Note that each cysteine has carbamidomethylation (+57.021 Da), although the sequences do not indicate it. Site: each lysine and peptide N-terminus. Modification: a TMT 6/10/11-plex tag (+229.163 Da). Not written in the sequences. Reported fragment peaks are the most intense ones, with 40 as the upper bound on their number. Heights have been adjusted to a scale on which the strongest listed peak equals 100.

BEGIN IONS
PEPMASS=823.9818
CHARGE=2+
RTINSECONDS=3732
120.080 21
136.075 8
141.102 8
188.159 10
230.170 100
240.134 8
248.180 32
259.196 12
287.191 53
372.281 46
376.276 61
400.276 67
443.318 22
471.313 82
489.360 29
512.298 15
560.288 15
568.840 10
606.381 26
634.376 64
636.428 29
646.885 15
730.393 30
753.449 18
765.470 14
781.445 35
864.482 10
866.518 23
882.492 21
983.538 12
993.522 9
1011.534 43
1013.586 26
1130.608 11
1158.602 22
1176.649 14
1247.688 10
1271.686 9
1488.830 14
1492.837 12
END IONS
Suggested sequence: GLAYFTEFLK, probability 0.99
Chemical formula: C75[13C]8H125N13[15N]2O19
Precursor mass error: +0.3 ppm
Matched intensity: 84%
Species: Rattus norvegicus
Neutral mass: 1645.949 Da
Residues whose order the peaks leave open: none
Peak assignments:
120.080  imm F
136.075  imm Y
230.170  whole tag
259.196  a1
287.191  b1
372.281  a2
376.276  y1
400.276  b2
443.318  a3
471.313  b3
489.360  y2
606.381  a4
634.376  b4
636.428  y3
753.449  a5
765.470  y4
781.445  b5
864.482  b6-H2O
866.518  y5
882.492  b6
983.538  a7
993.522  b7-H2O
1011.534  b7
1013.586  y6
1130.608  a8
1158.602  b8
1176.649  y7
1247.688  y8
1271.686  b9

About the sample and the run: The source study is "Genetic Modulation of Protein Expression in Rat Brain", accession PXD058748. The specimen is from Rattus norvegicus. The enzyme used for digestion was trypsin. How were the spectra acquired? On Orbitrap Fusion, using HCD.